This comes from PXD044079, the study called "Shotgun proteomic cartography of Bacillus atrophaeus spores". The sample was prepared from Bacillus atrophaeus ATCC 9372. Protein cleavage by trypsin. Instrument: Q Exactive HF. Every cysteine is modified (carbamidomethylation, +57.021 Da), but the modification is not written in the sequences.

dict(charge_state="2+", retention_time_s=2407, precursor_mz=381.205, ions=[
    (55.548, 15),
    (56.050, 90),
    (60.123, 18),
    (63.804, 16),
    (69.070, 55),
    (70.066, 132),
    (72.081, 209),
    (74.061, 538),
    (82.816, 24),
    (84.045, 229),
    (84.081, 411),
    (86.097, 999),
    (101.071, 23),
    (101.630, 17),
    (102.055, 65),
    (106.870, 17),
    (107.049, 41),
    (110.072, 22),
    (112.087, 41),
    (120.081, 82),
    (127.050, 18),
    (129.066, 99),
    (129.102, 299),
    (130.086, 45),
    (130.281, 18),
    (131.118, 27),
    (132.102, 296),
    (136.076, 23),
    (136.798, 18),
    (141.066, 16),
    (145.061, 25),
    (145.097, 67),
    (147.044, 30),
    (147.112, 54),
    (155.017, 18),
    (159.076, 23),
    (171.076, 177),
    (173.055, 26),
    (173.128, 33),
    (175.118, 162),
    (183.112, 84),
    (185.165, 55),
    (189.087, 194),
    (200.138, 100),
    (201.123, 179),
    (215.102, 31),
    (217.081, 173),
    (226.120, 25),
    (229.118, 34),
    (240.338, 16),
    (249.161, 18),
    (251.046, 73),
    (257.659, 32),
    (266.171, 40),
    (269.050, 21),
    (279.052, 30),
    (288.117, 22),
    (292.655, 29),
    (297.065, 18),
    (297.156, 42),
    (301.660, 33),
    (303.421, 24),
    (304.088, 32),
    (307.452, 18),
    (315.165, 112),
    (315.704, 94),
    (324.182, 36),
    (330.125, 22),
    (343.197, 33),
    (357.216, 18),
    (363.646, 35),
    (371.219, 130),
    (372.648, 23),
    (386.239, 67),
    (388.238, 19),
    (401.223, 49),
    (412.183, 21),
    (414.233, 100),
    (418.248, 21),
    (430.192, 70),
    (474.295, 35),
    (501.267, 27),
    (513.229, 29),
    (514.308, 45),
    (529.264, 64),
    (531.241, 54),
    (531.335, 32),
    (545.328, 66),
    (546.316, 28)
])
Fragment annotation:
132.102  y1
474.295  y4
545.328  y5
217.081  b2
288.117  b3
531.241  b5
513.229  b5-H2O
74.061  a1
189.087  a2
315.165  int. DAK
343.197  int. KDV
414.233  int. AKDV
430.192  int. DAKD
72.081  imm(V)
84.081  imm(K-NH3)
86.097  imm(L/I)
Candidates, best first:
- TDAKDVI, 90%
PTMs: none; Elemental formula: C32H56N8O13; Theoretical neutral mass: 760.3967 Da; Intensity explained: 47%; Bonds covered: 4 of 6; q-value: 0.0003; Protein match: Uncharacterized protein (BATR1942_03655, A0ABM5LV06); Location: 630-636; Protein's organism: Bacillus atrophaeus